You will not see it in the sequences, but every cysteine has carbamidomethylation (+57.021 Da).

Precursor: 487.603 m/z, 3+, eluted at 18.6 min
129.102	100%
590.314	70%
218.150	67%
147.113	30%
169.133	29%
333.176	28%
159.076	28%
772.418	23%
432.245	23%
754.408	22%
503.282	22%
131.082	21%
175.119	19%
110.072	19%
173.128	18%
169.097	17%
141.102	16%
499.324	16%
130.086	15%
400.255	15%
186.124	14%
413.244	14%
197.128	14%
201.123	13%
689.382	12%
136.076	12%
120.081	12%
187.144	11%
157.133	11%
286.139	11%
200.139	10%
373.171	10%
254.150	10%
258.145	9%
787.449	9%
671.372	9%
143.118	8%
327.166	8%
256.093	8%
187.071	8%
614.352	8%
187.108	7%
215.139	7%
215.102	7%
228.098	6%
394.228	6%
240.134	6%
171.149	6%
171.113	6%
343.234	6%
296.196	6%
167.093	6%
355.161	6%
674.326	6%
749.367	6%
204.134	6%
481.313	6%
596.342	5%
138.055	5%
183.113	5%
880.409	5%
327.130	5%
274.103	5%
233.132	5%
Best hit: KGTLVN[Deamidated]GTVSAVDAK - 0.99
Monoisotopic mass: 1459.7882 Da; Bond coverage: 12 of 14; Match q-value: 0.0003; Taxon: Aliivibrio salmonicida; Order taken from the database: K1-G2, T3-L4
Assigned peaks: 129.102 (y1-H2O+), 590.314 (y6+), 218.150 (y2+), 147.113 (y1+), 333.176 (y3+), 159.076 (int GT), 772.418 (b8+), 432.245 (y4+), 754.408 (b8-H2O+), 503.282 (y5+), 131.082 (int GT-CO), 169.097 (b2-NH3+), 499.324 (b5+), 130.086 (y1-NH3+), 400.255 (b4+), 186.124 (b2+), 197.128 (int TL-H2O), 201.123 (y2-NH3+), 689.382 (y7+), 187.144 (int TL-CO), 286.139 (int AVD), 200.139 (y2-H2O+), 373.171 (int VN[Deamidated]GT), 258.145 (int GTV), 671.372 (b7+), 143.118 (int AV-CO), 256.093 (int N[Deamidated]GT-H2O), 187.071 (int DA), 614.352 (b6+), 187.108 (int VS), 215.139 (int TL), 215.102 (int VN[Deamidated]), 240.134 (int GTV-H2O), 171.113 (int AV), 167.093 (y3++), 481.313 (b5-H2O+), 596.342 (b6-H2O+), 274.103 (int N[Deamidated]GT)

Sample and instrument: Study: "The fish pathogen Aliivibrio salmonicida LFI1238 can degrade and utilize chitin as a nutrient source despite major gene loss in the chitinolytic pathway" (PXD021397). The specimen is from Aliivibrio salmonicida LFI1238. Sample details: strain: LFI1238; medium: minimal medium with 1% beta-chitin as sole carbon source; time: mid-exponential phase. The protease used was trypsin. Fragment spectra were generated by HCD and measured on Q Exactive.